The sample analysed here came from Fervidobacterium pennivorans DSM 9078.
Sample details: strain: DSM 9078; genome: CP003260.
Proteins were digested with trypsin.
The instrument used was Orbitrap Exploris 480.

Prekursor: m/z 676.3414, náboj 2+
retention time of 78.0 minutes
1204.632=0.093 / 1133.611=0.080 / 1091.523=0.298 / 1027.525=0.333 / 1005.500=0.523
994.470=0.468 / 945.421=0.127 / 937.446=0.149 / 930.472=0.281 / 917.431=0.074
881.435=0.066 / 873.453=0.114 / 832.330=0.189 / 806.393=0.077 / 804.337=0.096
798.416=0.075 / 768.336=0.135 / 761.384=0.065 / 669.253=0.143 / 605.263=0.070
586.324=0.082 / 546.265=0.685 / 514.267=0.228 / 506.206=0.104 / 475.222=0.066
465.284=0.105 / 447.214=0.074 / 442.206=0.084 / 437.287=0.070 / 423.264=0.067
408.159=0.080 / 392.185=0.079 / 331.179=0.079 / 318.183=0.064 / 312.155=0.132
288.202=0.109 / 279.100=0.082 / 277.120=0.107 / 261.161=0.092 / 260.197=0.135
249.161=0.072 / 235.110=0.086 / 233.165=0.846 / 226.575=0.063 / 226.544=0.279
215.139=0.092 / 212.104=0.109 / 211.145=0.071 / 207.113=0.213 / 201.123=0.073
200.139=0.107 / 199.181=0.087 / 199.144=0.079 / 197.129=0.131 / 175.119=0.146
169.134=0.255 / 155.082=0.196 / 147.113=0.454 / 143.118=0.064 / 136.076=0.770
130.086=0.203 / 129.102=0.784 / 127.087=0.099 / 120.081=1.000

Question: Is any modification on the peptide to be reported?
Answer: Modified: yes (oxidation on M7).

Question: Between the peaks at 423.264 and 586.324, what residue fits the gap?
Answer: The peaks are 163.060 apart, matching tyrosine (Y) with residue mass 163.063.

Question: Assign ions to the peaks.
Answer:
| m/z | ion |
|---|---|
| 147.113 | y1 +K |
| 260.197 | y2 +I |
| 423.264 | y3 +Y |
| 586.324 | y4 +Y |
| 937.446 | y7 +GFM[+15.9949] |
| 994.470 | y8 +G |
| 1091.523 | y9 +P |
| 546.265 | y9^2 |
| 261.161 | b2 +FI |
| 129.102 | y1-H2O |
| 130.086 | y1-NH3 |
| 873.453 | y7-CH4SO |
| 930.472 | y8-CH4SO |
| 1027.525 | y9-CH4SO |
| 514.267 | y9-CH4SO^2 |
| 233.165 | a2 |
| 127.087 | internal-PG-CO |
| 155.082 | internal-PG |
| 211.145 | internal-IP |
| 212.104 | internal-PGG |
| 506.206 | internal-PGGFM[+15.9949] |
| 120.081 | imm F |
| 136.076 | imm Y |

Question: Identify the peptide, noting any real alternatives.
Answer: FIPGGFM[+15.9949]YYIK (99%)

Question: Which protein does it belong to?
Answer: Sodium ion-translocating decarboxylase, beta subunit (Ferpe_1633, H9UDU9), residues 76 to 86.

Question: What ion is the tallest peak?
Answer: The ion at m/z 120.081 is imm F, corresponding to the immonium ion of phenylalanine.

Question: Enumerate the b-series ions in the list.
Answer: b2.

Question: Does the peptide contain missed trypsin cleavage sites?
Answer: No missed cleavages.